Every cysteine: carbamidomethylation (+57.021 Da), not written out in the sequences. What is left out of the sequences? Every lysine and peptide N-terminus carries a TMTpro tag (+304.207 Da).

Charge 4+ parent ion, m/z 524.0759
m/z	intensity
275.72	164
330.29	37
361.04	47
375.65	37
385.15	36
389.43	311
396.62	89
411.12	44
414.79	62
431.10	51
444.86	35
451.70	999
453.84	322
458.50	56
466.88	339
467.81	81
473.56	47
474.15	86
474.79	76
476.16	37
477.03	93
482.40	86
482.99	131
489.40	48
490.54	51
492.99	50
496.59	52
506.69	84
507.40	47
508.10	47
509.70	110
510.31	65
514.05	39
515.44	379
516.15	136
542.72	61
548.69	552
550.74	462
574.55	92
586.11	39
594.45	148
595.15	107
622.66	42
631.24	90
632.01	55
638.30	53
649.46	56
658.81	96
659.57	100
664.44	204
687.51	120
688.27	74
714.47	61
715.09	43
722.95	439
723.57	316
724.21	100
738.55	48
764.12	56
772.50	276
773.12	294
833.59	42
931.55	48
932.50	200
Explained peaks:
ion	m/z
y1	451.70
y2	550.74
y6^2	474.15
b8^2	574.55
b9^2	631.24
b10^2	687.51
b11^2	722.95
Call: TSGNLEQLLLAVVK [0.99]
Modifications: only the fixed ones | Molecular formula: C82[13C]14H167N19[15N]4O27 | Error: -0.4 ppm | Matched intensity: 26% | Protein match: Annexin A5 (Anxa5, P48036) | Location: 227-240 | Neutral mass: 2092.274 Da | Specificity: one end was not made by the enzyme | Order not shown by the fragments: T1-L8

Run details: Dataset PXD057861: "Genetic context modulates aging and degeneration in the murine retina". Sampled organism(s): Mus musculus. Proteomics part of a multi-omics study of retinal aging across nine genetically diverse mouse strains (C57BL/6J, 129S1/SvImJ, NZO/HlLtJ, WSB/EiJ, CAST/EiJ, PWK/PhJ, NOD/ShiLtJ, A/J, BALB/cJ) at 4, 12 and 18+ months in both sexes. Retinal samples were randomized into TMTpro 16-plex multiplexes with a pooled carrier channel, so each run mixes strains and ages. Experimental condition: material: retina; mixed conditions: nine mouse strains at 4, 12 and 18 months, both sexes, plus pooled carrier channel. Enzyme: trypsin. These are CID spectra acquired on Orbitrap Eclipse. Fragment masses are of low resolution, good to about 0.5 m/z.